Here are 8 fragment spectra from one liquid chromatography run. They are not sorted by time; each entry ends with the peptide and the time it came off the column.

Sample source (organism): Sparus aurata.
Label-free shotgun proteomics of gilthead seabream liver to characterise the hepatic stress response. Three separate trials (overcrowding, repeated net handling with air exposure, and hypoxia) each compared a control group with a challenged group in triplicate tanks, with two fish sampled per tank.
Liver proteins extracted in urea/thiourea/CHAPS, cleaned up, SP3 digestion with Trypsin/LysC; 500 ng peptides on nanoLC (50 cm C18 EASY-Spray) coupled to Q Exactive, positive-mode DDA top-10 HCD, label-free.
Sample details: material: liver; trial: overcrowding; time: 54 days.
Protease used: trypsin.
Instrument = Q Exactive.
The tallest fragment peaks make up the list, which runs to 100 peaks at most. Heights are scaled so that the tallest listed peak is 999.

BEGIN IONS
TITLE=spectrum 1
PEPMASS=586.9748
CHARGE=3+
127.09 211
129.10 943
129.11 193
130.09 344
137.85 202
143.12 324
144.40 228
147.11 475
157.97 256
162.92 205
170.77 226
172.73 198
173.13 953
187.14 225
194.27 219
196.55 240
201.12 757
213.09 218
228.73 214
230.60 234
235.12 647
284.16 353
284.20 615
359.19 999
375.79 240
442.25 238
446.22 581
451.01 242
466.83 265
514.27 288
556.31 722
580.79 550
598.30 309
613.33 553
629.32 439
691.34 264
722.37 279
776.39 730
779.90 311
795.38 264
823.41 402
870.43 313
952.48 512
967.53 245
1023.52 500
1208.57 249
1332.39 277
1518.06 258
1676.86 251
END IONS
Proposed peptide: ISLTSPHAMVIYSPDK [99%]
Ion assignments:
mz,ion
147.11,y1
359.19,y3
446.22,y4
722.37,y6
952.48,y8
1023.52,y9
580.79,y10^2+
629.32,y11^2+
779.90,y14^2+
823.41,y15^2+
201.12,b2
129.10,y1-18
130.09,y1-17
173.13,a2
tR = 79.2 min

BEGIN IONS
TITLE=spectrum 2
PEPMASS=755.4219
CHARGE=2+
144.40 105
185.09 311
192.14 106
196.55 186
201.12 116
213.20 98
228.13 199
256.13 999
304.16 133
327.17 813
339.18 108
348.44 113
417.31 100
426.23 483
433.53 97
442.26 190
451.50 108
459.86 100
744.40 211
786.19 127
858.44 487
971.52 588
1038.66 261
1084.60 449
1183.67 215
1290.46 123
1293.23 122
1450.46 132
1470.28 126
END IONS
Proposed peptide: (ac)-AAAAVIINQNVVER [99%]
Ion assignments:
mz,ion
304.16,y2
744.40,y6
858.44,y7
971.52,y8
1084.60,y9
1183.67,y10
185.09,b2
256.13,b3
327.17,b4
426.23,b5
228.13,a3
tR = 118.7 min

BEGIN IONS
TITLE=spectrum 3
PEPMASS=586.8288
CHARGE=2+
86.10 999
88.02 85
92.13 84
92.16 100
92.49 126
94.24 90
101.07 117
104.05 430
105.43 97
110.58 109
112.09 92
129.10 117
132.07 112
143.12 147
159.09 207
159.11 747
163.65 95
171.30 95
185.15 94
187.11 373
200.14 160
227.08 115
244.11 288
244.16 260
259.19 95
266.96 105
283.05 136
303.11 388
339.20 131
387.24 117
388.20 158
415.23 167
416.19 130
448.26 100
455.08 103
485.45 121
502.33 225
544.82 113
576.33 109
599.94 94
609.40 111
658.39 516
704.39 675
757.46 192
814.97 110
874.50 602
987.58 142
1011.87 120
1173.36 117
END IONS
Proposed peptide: MGNIVPLGFPK [99%]
Ion assignments:
mz,ion
244.16,y2
448.26,y4
658.39,y6
757.46,y7
303.11,b3
416.19,b4
129.10,y1-18
388.20,a4
415.23,internal-PLGF
86.10,imm(L/I)
104.05,imm(M)
tR = 101.8 min

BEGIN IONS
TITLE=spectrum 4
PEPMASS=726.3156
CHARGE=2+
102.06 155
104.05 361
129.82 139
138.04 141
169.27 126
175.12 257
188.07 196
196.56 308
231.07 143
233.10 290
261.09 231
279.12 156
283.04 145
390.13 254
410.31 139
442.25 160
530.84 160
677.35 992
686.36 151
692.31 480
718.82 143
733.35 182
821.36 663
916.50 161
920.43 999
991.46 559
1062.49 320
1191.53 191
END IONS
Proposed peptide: MEEAAVEC(cam)SGNVR [99%]
Ion assignments:
mz,ion
175.12,y1
692.31,y6
821.36,y7
920.43,y8
991.46,y9
1062.49,y10
1191.53,y11
261.09,b2
390.13,b3
233.10,a2
102.06,imm(E)
104.05,imm(M)
tR = 30.1 min

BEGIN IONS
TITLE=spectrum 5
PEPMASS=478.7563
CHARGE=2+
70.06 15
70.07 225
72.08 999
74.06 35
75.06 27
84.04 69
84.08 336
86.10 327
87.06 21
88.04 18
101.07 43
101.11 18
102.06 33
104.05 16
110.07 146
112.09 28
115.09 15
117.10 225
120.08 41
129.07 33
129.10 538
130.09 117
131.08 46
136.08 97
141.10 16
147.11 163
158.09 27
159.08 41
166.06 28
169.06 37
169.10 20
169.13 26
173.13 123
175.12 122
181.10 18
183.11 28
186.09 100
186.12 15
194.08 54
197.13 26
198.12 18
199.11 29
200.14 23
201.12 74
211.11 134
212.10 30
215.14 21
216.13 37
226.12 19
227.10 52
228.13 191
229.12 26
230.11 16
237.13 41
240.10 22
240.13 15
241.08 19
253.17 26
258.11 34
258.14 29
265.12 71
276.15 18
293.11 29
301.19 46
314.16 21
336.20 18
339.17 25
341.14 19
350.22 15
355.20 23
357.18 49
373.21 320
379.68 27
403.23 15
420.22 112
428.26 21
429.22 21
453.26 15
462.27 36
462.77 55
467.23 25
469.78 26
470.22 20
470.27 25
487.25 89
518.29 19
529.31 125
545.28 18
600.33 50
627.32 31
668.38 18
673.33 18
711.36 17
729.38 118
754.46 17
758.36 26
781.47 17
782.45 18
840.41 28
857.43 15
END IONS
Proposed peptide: VQEINPEK [99%]
Ion assignments:
mz,ion
147.11,y1
276.15,y2
373.21,y3
487.25,y4
600.33,y5
729.38,y6
857.43,y7
429.22,y7^2+
228.13,b2
357.18,b3
129.10,y1-18
130.09,y1-17
258.14,y2-18
355.20,y3-18
470.22,y4-17
711.36,y6-18
840.41,y7-17
420.22,y7-18^2+
211.11,b2-17
339.17,b3-18
200.14,a2
199.11,internal-PE-28
212.10,internal-NP
227.10,internal-PE
230.11,internal-QE-28
240.10,internal-QE-18
258.11,internal-QE
341.14,internal-NPE
70.07,imm(P)
72.08,imm(V)
84.04,imm(E-18)
84.08,imm(K-17)
86.10,imm(L/I)
87.06,imm(N)
101.07,imm(Q)
101.11,imm(K)
102.06,imm(E)
tR = 21.3 min

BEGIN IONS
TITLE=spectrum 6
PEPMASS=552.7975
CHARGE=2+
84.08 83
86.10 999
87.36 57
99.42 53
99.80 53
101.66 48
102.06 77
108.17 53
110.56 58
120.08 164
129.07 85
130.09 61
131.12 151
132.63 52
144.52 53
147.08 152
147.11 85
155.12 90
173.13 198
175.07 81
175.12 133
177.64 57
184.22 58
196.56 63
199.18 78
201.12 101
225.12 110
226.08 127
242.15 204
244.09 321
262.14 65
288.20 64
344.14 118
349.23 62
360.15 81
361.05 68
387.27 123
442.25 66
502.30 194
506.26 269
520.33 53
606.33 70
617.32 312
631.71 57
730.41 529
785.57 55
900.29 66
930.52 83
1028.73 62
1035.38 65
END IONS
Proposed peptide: SSSILDDVLR [99%]
Ion assignments:
mz,ion
175.12,y1
288.20,y2
387.27,y3
502.30,y4
617.32,y5
730.41,y6
930.52,y8
175.07,b2
244.09,b3-18
147.08,a2
173.13,internal-SI-28
201.12,internal-SI
344.14,internal-LDD
86.10,imm(L/I)
tR = 102.6 min

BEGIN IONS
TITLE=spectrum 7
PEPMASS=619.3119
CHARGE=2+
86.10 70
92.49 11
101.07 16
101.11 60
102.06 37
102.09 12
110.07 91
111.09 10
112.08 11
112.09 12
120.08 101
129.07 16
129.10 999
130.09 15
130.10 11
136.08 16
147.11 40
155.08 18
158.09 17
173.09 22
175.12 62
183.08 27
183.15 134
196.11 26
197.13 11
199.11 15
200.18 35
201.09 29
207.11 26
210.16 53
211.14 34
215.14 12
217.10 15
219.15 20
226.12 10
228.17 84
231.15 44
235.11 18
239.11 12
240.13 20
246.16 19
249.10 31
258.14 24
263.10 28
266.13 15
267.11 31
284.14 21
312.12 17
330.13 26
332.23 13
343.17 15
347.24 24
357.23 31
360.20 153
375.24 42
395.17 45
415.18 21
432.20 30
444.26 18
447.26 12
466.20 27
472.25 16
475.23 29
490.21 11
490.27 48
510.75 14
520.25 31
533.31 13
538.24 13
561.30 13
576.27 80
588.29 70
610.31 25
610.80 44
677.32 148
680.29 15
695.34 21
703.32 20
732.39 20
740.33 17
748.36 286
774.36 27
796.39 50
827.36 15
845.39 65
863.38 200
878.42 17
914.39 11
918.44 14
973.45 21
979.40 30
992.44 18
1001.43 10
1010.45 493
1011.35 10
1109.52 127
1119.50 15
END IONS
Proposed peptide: KVFDATTDNAR [99%]
Ion assignments:
mz,ion
175.12,y1
246.16,y2
360.20,y3
475.23,y4
576.27,y5
677.32,y6
748.36,y7
863.38,y8
1010.45,y9
1109.52,y10
228.17,b2
375.24,b3
490.27,b4
561.30,b5
878.42,b8
158.09,y1-17
343.17,y3-17
992.44,y9-18
210.16,b2-18
211.14,b2-17
357.23,b3-18
472.25,b4-18
101.11,a1
200.18,a2
347.24,a3
533.31,a5
610.31,precursor-18^2+
610.80,precursor-17^2+
155.08,internal-AT-18
173.09,internal-AT
235.11,internal-FD-28
263.10,internal-FD
112.09,imm(R-17)
120.08,imm(F)
Probable co-eluting peptide: EAEITTM(ox)DGKK (2+, m/z 619.80): y1 147.11, b2 201.09, b3 330.13, y3 332.23, y4 447.26, y6 695.34, y7 796.39
tR = 21.0 min

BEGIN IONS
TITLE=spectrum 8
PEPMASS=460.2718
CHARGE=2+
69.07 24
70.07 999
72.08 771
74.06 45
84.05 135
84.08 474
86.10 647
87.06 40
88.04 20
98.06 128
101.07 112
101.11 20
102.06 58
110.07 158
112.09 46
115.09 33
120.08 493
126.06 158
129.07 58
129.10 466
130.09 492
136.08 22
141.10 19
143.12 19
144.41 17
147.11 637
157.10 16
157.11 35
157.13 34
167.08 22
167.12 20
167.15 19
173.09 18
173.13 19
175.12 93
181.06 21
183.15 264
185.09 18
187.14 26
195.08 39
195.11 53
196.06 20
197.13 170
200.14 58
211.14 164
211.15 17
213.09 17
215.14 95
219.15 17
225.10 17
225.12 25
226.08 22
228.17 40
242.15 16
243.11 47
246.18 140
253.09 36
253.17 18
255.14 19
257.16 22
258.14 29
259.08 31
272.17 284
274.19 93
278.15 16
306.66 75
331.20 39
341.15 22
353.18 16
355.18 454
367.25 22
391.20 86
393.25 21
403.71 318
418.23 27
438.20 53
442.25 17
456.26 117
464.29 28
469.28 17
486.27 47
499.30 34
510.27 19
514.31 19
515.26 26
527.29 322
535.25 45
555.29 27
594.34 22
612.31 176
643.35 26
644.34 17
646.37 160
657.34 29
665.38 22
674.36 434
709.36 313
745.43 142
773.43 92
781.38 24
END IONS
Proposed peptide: RVAEAFVK [98%]
Ion assignments:
mz,ion
147.11,y1
246.18,y2
393.25,y3
464.29,y4
456.26,b4
527.29,b5
674.36,b6
773.43,b7
129.10,y1-18
130.09,y1-17
228.17,y2-18
510.27,b5-17
255.14,b5-18^2+
657.34,b6-17
499.30,a5
646.37,a6
745.43,a7
72.08,imm(V)
84.05,imm(E-18)
84.08,imm(K-17)
101.11,imm(K)
102.06,imm(E)
112.09,imm(R-17)
120.08,imm(F)
tR = 22.3 min